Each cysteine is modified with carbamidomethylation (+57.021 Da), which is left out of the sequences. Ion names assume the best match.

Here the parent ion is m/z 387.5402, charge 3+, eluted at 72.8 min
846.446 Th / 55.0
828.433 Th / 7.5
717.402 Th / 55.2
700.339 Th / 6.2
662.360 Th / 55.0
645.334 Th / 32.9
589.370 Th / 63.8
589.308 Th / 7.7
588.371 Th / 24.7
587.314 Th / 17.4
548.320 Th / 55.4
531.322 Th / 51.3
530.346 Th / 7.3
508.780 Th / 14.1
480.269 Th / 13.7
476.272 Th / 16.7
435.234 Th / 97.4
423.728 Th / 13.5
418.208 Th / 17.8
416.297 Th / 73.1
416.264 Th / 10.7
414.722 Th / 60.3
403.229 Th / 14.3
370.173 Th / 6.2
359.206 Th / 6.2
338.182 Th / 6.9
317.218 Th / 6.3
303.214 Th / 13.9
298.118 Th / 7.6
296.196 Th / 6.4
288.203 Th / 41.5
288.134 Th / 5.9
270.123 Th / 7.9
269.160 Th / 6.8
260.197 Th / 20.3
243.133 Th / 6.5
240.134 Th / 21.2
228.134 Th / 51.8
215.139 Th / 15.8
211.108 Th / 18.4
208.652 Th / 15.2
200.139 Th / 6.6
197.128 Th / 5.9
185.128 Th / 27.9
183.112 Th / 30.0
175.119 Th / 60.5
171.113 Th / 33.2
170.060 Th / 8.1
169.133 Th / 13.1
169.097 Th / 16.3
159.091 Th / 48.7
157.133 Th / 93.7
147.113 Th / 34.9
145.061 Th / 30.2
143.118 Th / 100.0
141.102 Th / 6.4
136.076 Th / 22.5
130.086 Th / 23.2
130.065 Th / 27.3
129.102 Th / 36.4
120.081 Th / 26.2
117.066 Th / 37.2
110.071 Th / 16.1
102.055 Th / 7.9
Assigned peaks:
147.11	y1+ +K
303.21	y2+ +R
416.30	y3+ +L
208.65	y3++
531.32	y4+ +D
717.40	y5+ +W
359.21	y5++
846.45	y6+ +E
423.73	y6++
480.27	y7++ +I
508.78	y8++ +G
145.06	b2+ +GS
129.10	y1-H2O+
130.09	y1-NH3+
200.14	y3-NH3++
828.43	y6-H2O+
414.72	y6-H2O++
117.07	a2+
102.06	imm E
159.09	imm W
Possible identities:
1) GSGIEWDLRK	secure, 98%
Modified residues: none | Formula: C51H81N15O16 | Share of listed intensity explained: 35% | Bond coverage: 8 of 9 | Residues the ladder does not order: G1-S2

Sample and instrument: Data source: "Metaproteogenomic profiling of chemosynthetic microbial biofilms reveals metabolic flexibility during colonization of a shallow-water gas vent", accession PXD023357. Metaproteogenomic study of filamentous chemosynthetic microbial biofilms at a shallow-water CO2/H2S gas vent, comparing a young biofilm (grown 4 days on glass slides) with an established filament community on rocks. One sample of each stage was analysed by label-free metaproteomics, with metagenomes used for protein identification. Sample details: organism: microbial mat metagenome (Epsilon- and Gammaproteobacteria); material: filamentous microbial biofilm; setting: shallow-water marine gas vent, about 3 m depth; extract: total protein, Laemmli buffer and urea, in-gel trypsin digest; method: label-free nanoLC-MS/MS, C18, Q Exactive HF, data-dependent acquisition. Protein cleavage by trypsin.